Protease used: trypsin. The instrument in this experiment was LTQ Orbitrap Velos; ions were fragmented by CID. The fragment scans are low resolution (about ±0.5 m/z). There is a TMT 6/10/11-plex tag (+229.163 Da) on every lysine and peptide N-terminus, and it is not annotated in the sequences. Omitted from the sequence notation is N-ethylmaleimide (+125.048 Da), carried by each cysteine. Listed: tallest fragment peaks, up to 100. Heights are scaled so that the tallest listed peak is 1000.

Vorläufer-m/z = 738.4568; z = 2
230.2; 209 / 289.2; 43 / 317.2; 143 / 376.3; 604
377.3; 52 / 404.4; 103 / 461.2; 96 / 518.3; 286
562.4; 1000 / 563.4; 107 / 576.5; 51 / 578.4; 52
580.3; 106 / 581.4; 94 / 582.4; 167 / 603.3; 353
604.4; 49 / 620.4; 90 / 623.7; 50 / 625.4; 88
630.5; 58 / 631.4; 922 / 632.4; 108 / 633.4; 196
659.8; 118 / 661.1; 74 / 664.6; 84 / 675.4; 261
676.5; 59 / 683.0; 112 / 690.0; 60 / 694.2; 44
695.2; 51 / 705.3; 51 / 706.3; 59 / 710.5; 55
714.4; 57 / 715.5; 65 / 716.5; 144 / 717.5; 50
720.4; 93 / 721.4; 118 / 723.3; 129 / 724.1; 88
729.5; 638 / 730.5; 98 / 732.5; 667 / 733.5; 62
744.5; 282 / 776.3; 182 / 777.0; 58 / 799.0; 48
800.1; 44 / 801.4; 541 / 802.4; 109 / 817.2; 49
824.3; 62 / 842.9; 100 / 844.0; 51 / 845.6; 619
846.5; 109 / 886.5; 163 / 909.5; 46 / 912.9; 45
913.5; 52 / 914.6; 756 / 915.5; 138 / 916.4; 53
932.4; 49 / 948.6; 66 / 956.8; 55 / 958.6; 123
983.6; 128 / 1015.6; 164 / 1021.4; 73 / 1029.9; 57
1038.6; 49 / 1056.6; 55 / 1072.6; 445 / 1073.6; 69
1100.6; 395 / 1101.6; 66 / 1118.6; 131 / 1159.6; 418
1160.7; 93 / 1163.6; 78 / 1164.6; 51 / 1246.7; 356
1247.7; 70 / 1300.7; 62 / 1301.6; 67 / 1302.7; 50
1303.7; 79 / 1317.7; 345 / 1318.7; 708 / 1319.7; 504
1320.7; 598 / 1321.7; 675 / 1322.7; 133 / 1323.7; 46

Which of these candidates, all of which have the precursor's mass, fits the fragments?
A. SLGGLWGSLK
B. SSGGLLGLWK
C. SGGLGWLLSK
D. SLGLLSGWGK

The peptide is SSGGLLGLWK (B).

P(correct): 99%
Peak assignments:
mz,ion
562.4,y2 +WK
675.4,y3 +L
732.5,y4 +G
845.6,y5 +L
958.6,y6 +L
1015.6,y7 +G
1072.6,y8 +G
1159.6,y9 +S
580.3,y9^2
317.2,b1 +S
404.4,b2 +S
461.2,b3 +G
518.3,b4 +G
631.4,b5 +L
744.5,b6 +L
801.4,b7 +G
914.6,b8 +L
1100.6,b9 +W
714.4,y4-18
715.5,y4-17
289.2,a1
716.5,a6
886.5,a8
376.3,y1 or a2
729.5,prec-18^2
563.4,y2 iso1
632.4,b5 iso1
676.5,y3 iso1
733.5,y4 iso1
802.4,b7 iso1
846.5,y5 iso1
915.5,b8 iso1
1073.6,y8 iso1
1101.6,b9 iso1
1160.7,y9 iso1